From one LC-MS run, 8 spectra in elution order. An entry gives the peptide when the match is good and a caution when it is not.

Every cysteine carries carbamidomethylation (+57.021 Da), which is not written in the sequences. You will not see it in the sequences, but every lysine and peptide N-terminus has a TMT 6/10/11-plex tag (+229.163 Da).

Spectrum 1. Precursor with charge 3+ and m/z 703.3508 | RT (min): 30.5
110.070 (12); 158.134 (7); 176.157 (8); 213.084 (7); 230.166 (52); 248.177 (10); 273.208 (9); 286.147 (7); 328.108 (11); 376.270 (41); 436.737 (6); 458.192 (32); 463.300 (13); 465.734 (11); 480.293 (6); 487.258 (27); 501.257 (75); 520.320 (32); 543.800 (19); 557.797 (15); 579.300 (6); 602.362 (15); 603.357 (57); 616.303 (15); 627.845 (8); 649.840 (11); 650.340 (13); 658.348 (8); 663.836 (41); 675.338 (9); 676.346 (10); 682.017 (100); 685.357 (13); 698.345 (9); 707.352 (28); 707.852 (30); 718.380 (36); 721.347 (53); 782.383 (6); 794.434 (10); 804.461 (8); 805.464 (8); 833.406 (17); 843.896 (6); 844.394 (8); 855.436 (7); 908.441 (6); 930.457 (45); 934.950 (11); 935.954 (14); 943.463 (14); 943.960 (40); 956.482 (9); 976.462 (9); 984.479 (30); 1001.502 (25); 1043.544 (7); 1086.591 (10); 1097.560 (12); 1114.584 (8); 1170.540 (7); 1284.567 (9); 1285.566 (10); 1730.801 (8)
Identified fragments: none
ID: no peptide assigned

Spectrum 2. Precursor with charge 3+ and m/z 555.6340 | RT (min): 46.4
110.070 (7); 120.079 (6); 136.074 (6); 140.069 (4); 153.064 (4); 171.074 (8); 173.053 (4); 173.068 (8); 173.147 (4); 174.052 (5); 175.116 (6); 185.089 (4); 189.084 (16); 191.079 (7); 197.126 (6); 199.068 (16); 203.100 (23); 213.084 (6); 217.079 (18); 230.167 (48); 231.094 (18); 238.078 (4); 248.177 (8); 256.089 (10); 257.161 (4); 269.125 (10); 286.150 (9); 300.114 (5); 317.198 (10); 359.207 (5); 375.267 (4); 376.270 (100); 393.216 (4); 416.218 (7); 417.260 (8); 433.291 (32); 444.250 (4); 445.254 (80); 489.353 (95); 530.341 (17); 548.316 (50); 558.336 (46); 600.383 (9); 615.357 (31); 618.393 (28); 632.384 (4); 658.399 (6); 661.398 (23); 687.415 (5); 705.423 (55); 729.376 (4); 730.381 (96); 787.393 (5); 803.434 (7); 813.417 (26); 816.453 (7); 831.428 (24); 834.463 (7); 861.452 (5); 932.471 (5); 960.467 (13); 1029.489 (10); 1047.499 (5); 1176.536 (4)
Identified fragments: none
ID: not identified

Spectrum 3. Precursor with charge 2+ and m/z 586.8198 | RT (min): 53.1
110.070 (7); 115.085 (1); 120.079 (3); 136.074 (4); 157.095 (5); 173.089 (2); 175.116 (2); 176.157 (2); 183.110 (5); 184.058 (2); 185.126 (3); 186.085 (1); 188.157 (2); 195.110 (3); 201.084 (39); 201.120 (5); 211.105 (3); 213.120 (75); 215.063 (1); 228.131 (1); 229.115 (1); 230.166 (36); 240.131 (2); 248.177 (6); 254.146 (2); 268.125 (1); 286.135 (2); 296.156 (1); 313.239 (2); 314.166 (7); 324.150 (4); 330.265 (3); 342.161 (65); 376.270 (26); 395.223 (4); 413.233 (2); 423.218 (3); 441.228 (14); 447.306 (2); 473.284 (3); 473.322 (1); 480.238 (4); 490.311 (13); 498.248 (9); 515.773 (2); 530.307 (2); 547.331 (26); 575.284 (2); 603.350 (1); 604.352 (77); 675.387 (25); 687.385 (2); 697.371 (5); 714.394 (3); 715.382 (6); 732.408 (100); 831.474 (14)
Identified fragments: none
ID: unassigned

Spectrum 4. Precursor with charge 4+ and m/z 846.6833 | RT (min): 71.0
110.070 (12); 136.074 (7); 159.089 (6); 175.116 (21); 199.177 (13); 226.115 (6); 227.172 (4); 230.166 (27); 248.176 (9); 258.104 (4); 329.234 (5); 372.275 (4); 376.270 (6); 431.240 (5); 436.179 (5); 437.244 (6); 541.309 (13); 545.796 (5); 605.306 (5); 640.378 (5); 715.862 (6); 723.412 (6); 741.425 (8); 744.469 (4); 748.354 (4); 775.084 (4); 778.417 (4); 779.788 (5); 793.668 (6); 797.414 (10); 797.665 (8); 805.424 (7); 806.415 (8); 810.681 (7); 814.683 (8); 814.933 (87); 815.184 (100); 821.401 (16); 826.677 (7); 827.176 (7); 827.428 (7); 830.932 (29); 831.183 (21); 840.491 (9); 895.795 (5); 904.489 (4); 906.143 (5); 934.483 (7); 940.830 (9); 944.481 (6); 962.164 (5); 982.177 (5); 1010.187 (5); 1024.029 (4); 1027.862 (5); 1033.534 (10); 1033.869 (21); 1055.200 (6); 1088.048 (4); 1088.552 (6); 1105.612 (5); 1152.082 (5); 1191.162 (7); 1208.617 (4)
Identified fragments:
175.116: y1 +R
437.244: y3 +VY
821.401: y7
934.483: y8 +L
545.796: y9^2 +R
605.306: b3 +M(+15.99)LD
805.424: b5 +VT
904.489: b6 +V
541.309: b3-64
640.378: b4-64
741.425: b5-64
840.491: b6-64
136.074: Y immonium
230.166: intact tag
ID: M(+15.99)LDVTVLQEEKEEQM(+15.99)RLPSAEVYR - fairly high
Intensity explained: 21%
Cleavages seen: 8 of 23
Source protein: Son of sevenless homolog 1 (Sos1, Q62245)

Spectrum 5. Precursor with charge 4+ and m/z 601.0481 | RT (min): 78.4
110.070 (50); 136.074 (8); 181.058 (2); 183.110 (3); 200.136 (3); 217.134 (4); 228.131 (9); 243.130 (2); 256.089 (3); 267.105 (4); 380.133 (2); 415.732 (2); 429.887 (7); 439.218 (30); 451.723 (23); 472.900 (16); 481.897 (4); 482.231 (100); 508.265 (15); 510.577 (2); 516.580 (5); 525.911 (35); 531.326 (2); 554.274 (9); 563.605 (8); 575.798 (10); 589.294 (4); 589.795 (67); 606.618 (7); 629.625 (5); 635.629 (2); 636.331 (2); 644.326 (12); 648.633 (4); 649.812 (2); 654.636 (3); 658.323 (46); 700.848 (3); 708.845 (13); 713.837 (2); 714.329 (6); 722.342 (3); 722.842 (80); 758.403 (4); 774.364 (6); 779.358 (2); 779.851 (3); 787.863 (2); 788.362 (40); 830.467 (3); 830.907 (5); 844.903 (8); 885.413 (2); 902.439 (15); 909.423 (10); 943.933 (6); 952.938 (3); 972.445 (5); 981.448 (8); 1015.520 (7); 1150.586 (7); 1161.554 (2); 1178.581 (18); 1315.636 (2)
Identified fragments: none
ID: none found

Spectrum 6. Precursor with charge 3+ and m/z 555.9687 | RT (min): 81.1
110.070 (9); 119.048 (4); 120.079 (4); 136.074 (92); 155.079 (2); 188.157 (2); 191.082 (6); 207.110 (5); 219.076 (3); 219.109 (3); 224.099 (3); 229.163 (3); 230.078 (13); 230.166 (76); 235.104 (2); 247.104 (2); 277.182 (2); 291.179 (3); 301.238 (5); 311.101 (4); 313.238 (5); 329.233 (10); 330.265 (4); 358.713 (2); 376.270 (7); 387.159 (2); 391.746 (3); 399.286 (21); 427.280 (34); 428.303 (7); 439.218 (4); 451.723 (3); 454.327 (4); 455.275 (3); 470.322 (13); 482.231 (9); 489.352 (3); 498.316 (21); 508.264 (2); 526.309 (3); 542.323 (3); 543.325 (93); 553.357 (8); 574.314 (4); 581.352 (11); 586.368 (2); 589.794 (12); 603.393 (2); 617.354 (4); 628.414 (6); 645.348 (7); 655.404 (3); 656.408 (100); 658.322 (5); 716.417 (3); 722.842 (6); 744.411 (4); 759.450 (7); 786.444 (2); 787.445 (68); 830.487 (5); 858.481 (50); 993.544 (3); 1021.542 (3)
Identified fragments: none
ID: none found

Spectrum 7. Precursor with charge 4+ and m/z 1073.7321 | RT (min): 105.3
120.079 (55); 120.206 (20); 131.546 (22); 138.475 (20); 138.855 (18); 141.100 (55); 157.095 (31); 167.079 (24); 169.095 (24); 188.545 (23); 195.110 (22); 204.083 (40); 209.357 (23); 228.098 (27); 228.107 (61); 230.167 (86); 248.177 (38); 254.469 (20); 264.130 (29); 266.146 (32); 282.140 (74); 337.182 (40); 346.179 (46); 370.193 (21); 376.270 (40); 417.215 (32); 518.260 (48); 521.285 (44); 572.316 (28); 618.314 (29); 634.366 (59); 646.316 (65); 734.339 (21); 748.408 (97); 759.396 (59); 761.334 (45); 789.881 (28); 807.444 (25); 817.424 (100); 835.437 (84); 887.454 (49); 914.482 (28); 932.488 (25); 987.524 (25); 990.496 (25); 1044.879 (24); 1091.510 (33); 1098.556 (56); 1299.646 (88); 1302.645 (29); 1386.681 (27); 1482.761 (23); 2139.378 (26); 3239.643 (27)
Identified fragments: none
ID: no peptide assigned

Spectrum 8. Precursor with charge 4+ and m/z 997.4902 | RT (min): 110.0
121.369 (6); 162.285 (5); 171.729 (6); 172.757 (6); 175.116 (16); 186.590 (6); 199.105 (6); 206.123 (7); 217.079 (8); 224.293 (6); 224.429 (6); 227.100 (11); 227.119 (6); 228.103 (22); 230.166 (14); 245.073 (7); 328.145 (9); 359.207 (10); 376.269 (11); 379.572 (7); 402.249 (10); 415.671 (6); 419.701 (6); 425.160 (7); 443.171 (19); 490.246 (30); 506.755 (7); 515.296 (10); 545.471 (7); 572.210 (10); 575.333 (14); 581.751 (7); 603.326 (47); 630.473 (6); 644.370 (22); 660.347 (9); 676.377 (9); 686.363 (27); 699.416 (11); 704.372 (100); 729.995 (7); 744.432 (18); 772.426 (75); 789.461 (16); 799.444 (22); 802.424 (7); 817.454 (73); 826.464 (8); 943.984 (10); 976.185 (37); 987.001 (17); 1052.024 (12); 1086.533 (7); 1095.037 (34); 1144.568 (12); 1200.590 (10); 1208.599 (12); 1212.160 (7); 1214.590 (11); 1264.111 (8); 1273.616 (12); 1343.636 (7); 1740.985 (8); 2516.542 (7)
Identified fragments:
175.116: y1 +R
802.424: y8
987.001: y18^2
1095.037: y20^2 +SE
1144.568: y21^2 +V
1208.599: y22^2 +Q
402.249: b2 +AT
644.370: b4 +LE
772.426: b5 +Q
1214.590: b9
1343.636: b10 +E
1086.533: y20-17^2
1264.111: y23-18^2
744.432: a5
328.145: internal-PET
443.171: internal-PETD
572.210: internal-PETDE
230.166: intact tag
ID: ATLEQPETDEVEQVSESNSIEELERLVVTGAEAR - fairly high
Intensity explained: 31%
Cleavages seen: 11 of 33
Source protein: STE20-like serine/threonine-protein kinase (Slk, O54988)

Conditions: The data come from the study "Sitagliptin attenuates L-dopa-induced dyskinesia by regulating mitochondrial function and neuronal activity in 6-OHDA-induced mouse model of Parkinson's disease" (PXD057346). Taxonomy: Mus musculus. Sample details: run type: fraction series; material: striatum; mixed conditions: vehicle + L-dopa and sitagliptin + L-dopa; fraction: fraction 01. Cleaved with trypsin. The instrument in this experiment was Orbitrap Exploris 240; ions were fragmented by HCD.